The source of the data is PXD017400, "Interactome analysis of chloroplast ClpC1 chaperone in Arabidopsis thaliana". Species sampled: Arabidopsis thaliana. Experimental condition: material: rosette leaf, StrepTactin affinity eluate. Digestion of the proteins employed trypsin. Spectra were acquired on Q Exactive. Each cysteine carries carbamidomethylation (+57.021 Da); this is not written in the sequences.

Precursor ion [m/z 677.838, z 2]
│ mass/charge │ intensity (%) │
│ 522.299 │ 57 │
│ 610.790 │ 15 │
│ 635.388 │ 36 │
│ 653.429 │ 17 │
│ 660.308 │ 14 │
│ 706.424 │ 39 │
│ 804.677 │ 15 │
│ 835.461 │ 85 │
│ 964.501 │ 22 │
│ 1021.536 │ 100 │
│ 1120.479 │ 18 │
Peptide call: EGFGEEAISLFR - 0.99
Calculated monoisotopic mass: 1353.6565 Da; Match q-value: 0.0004
Assigned peaks: 522.299 is y4 | 635.388 is y5 | 706.424 is y6 | 835.461 is y7 | 964.501 is y8 | 1021.536 is y9